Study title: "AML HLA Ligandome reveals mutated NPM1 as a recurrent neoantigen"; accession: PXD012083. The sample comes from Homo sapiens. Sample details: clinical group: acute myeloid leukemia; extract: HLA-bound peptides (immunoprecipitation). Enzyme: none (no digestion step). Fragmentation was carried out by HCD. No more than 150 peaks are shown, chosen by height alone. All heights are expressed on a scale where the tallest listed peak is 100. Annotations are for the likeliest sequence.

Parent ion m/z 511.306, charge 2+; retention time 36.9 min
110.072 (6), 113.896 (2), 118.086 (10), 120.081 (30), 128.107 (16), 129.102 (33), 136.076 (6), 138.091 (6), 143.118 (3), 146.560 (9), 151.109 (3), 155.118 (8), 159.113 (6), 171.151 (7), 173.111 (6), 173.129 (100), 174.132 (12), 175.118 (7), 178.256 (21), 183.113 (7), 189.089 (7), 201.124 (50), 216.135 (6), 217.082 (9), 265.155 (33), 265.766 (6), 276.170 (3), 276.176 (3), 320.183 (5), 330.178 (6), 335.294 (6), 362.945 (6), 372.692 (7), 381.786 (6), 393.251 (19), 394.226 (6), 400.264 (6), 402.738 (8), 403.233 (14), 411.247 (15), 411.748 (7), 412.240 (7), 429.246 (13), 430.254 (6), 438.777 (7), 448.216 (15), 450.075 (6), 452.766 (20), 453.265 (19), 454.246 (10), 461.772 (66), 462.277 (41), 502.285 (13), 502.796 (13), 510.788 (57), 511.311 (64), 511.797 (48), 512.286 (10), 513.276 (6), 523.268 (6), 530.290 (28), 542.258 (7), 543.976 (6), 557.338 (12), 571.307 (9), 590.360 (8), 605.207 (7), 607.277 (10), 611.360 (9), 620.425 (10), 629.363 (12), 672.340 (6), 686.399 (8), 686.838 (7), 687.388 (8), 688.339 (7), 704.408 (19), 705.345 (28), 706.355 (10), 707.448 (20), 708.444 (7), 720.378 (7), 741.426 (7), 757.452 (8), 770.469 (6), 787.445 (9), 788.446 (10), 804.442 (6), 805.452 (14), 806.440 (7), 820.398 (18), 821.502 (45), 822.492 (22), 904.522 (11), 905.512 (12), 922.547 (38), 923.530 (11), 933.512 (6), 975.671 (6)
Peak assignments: 118.086 = y1+ | 265.155 = y2+ | 393.251 = y3+ | 707.448 = y6+ | 821.502 = y7+ | 411.247 = y7++ | 922.547 = y8+ | 461.772 = y8++ | 201.124 = b2+ | 530.290 = b5+ | 629.363 = b6+ | 757.452 = b7+ | 904.522 = b8+ | 452.766 = b8++ | 402.738 = y7-NH3++ | 905.512 = y8-NH3+ | 183.113 = b2-H2O+ | 513.276 = b5-NH3+ | 611.360 = b6-H2O+ | 173.129 = a2+ | 502.796 = prec-NH3++ | 216.135 = internal SK | 276.170 = internal KF | 330.178 = internal NSK | 429.246 = internal NSKV | 120.081 = imm F | 174.132 = a2+ 13C | 411.748 = y7++ 13C | 430.254 = internal NSKV 13C | 453.265 = b8++ 13C | 462.277 = y8++ 13C
Candidate: VTNSKVKFV (near certain)
Modifications: none
Formula: C47H80N12O13
Calculated mass: 1020.5968 Da
Matched intensity: 47%
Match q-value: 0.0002
Protein: Trafficking protein particle complex subunit 2-like protein (TRAPPC2L, Q9UL33)
Protein positions: 73-81
Protein's organism: Homo sapiens
Observed mass: 1020.597 Da